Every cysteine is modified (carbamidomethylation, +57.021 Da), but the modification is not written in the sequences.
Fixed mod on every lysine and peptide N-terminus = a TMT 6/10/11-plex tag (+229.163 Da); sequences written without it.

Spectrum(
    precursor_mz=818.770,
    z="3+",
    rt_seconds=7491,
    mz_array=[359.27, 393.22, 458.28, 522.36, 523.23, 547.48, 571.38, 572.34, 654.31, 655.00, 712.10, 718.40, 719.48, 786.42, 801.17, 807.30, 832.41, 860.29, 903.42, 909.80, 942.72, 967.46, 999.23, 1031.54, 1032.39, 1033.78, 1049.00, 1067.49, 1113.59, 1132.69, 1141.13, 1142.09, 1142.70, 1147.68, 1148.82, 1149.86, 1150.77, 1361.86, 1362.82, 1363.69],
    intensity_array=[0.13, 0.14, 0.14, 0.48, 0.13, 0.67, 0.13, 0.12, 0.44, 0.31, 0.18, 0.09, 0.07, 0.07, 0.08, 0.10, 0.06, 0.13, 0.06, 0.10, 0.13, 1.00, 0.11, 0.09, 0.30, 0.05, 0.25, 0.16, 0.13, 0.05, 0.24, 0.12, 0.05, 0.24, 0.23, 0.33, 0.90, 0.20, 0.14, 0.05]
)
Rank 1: EVLFNAEDVDKVDEAFR
Reliability: high, 99%
Other possibilities: none found
Molecular formula: C104[13C]8H174N24[15N]2O35
Monoisotopic mass: 2453.2844 Da
Backbone bonds with an ion: 12 of 16
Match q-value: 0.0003
Protein's organism: Paratrimastix pyriformis
Precursor neutral mass: 2453.288 Da
Residues whose order the peaks leave open: F4-N5, V9-D10, K11-V12, F16-R17
Peak labels: y3+ at 393.22, y4+ at 522.36, y7++ at 547.48, y9++ at 654.31, y10++ at 712.10, y14++ at 942.72, y15++ at 999.23, y16++ at 1049.00, b1+ at 359.27, b2+ at 458.28, b3+ at 571.38, b5+ at 832.41, b6+ at 903.42, b8+ at 1147.68, b12++ at 909.80, b13++ at 967.46, b14++ at 1031.54, b15++ at 1067.49, b4+ or y6-H2O+ at 718.40, y4+ iso1 at 523.23

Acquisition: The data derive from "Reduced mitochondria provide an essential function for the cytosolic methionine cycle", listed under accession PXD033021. The sample under study is from Paratrimastix pyriformis. The sample: material: cells; tmt channels: differential centrifugation subcellular fractions (LOPIT). Digestion enzyme: trypsin. Spectra were recorded on Orbitrap Fusion using CID fragmentation. Low-resolution MS/MS; allow 0.5 m/z on fragment masses.